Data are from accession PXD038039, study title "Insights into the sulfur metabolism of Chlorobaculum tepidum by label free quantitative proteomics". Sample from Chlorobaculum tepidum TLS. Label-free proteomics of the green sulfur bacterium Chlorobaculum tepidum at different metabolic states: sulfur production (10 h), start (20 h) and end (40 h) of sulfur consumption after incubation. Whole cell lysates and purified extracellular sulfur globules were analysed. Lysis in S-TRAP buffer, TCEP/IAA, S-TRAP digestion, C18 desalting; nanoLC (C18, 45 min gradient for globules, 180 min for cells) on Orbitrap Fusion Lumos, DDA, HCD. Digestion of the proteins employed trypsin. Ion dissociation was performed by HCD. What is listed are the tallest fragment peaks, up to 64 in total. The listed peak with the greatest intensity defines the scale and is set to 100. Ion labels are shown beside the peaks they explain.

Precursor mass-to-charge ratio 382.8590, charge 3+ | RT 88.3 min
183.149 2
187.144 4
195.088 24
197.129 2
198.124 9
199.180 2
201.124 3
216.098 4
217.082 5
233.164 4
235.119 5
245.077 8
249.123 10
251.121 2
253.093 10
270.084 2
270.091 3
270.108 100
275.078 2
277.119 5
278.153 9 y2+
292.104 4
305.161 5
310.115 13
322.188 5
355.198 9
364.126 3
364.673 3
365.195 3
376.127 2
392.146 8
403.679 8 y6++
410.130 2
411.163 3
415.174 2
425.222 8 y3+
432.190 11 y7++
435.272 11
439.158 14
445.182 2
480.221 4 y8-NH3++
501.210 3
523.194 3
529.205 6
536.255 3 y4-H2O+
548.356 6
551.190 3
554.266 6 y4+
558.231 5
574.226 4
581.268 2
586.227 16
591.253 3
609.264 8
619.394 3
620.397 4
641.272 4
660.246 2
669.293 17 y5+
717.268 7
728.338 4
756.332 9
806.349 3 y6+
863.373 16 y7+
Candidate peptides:
- IGIGHDEFMK	99%
Formula: C51H79N13O15S
Calculated monoisotopic mass: 1145.5539 Da
Precursor mass error: +1.1 ppm
Explained intensity: 18%
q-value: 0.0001
Protein's organism: Chlorobaculum tepidum
Order not fixed by the main ion series: I1-I3, M9-K10
Probably co-isolated: SGAILFR (2+, m/z 382.23): 216.098 -> b3+, 322.188 -> y2+, 435.272 -> y3+, 548.356 -> y4+, 619.394 -> y5+